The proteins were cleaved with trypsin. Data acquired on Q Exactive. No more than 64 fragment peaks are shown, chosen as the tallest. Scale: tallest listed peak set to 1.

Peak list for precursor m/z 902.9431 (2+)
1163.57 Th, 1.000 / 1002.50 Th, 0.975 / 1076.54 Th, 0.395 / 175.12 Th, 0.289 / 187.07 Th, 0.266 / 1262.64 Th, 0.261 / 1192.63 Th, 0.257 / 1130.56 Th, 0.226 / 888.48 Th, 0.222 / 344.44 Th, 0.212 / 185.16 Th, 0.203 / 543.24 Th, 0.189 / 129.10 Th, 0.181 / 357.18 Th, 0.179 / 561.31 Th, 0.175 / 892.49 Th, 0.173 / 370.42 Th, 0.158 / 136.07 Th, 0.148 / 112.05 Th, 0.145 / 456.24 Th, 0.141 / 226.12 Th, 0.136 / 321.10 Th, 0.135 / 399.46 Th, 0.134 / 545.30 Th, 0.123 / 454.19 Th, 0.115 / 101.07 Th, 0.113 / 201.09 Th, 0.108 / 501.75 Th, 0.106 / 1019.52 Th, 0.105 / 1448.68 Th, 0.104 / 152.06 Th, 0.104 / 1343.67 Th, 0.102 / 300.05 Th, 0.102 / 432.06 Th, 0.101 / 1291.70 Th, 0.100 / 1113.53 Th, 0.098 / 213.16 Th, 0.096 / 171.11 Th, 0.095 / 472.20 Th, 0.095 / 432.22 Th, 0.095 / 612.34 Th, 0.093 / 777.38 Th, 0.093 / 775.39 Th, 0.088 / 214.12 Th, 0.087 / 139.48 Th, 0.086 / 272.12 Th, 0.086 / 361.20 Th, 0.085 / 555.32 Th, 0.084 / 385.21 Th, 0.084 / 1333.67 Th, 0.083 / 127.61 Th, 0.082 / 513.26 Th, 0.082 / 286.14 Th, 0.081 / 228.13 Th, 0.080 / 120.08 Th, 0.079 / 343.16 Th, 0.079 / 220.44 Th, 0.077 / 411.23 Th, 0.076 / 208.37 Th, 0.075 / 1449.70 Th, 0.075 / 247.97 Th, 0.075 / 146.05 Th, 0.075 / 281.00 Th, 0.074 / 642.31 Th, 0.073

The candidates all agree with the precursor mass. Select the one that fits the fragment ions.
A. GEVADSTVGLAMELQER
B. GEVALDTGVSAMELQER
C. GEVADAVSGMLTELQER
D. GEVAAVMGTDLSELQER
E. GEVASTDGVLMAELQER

GEVADAVSGMLTELQER (C).

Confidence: secure, 99%
Labelled peaks: 1163.57 = y10+ | 1002.50 = y8-NH3+ | 1076.54 = y9+ | 175.12 = y1+ | 187.07 = b2+ | 1262.64 = y11+ | 888.48 = y7+ | 543.24 = b6+ | 357.18 = b4+ | 545.30 = y4+ | 454.19 = b5-H2O+ | 101.07 = imm(Q) | 501.75 = y8-NH3++ | 1019.52 = y8+ | 1113.53 = b12-H2O+ | 171.11 = int(VA) | 472.20 = b5+ | 432.22 = y3+ | 775.39 = y6+ | 1333.67 = y12+ | 286.14 = b3+ | 642.31 = b7+
Probable co-eluting peptide: EAAIQVSNVAIFNAATGK, charge 2, m/z 902.49; its peaks: 201.09 = b2+ | 272.12 = b3+ | 385.21 = b4+ | 513.26 = b5+ | 612.34 = b6+ | 892.49 = y9+ | 1192.63 = y12+ | 1291.70 = y13+